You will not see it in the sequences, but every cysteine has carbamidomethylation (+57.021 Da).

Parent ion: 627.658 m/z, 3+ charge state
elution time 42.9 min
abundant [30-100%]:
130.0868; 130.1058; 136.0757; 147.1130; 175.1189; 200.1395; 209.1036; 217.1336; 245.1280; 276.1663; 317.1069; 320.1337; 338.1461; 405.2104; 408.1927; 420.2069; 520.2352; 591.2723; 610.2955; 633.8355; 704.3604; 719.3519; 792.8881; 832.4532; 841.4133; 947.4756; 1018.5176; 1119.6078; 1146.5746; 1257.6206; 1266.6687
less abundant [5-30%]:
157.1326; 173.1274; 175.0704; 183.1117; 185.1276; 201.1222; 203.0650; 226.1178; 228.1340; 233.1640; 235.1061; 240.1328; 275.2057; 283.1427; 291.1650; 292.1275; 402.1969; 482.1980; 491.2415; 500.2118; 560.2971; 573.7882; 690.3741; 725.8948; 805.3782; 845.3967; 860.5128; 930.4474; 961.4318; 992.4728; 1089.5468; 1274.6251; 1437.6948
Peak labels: 175.1189 (y1 +R) | 276.1663 (y2 +T) | 405.2104 (y3 +E) | 520.2352 (y4 +D) | 591.2723 (y5 +A) | 704.3604 (y6 +L) | 832.4532 (y7 +K) | 947.4756 (y8 +D) | 1018.5176 (y9 +A) | 1089.5468 (y10 +A) | 1146.5746 (y11 +G) | 573.7882 (y11^2+) | 1274.6251 (y12 +Q) | 1437.6948 (y13 +Y) | 719.3519 (y13^2+) | 792.8881 (y14^2+ +F) | 841.4133 (y15^2+ +P) | 200.1395 (b2 +AK) | 930.4474 (y8-17) | 183.1117 (b2-17) | 157.1326 (int. LA-28) | 185.1276 (int. LA) | 217.1336 (int. PF-28) | 245.1280 (int. PF) | 292.1275 (int. YQ) | 408.1927 (int. PFY) | 136.0757 (immonium Y)
Potential peptides: {"AKPFYQGAADKLADETR": "99%"}
Mods: none; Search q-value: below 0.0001; Species: Dreissena polymorpha; Measured neutral mass: 1879.952 Da

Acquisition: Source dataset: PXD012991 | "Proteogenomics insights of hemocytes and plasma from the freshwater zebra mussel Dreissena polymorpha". This one is from Dreissena polymorpha. The protease here was trypsin. Acquisition instrument: Q Exactive.